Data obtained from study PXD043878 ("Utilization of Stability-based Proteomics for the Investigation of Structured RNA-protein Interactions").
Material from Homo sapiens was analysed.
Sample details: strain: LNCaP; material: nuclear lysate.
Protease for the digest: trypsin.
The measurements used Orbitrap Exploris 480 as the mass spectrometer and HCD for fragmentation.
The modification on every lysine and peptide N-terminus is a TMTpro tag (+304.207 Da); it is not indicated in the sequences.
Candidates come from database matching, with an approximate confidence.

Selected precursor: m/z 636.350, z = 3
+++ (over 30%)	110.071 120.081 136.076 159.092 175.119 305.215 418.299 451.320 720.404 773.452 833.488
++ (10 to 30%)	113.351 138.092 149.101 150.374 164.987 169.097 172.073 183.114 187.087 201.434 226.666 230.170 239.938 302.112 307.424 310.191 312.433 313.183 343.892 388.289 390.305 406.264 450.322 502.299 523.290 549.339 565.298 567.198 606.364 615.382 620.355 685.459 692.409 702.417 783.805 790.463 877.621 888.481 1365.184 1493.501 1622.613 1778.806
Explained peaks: 175.119 -> y1; 502.299 -> y4; 615.382 -> y5; 702.417 -> y6; 773.452 -> y7; 888.481 -> y8; 418.299 -> b1; 549.339 -> b2; 606.364 -> b3; 720.404 -> b4; 833.488 -> b5; 390.305 -> a1; 692.409 -> a4; 159.092 -> W immonium; 305.215 -> whole tag
Call: IMGNIWDASLVVER (99%)
Backbone bonds with an ion: 11 of 13 | From protein: Nuclear pore complex protein Nup155 (NUP155, O75694) | Precursor neutral mass: 1906.028 Da